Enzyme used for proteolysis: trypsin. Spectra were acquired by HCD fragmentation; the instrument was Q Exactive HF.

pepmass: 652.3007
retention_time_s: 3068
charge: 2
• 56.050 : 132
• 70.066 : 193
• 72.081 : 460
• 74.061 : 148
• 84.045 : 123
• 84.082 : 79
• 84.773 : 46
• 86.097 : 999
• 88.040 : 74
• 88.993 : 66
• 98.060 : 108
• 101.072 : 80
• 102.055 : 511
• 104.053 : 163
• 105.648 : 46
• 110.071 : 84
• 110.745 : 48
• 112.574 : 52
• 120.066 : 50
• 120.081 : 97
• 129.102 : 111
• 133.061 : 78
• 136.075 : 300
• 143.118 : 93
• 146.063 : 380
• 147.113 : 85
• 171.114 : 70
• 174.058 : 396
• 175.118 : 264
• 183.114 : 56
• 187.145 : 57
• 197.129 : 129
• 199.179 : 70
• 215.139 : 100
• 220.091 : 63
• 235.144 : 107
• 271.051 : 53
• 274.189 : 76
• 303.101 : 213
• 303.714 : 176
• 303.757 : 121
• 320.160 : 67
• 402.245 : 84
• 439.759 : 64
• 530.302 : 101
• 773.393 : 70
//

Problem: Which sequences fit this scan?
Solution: [Acetyl]-MELDNEQQVR
Match confidence: almost certain, 99%

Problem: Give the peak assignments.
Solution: 86.10 is immonium L/I | 102.06 is immonium E | 72.08 is immonium V | 174.06 is b1 | 146.06 is a1 | 175.12 is y1 | 303.10 is b2 | 104.05 is immonium M | 84.05 is immonium E-H2O | 530.30 is y4 | 402.25 is y3 | 101.07 is immonium Q | 274.19 is y2 | 88.04 is immonium D | 773.39 is y6

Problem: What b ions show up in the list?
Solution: b1 and b2.

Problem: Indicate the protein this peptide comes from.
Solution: Magnesium transporter MgtE (R53137_KAKDMLNK_00467, A0ABN9YMZ9), residues 1 to 10; it is shared, with other genes numbering 1.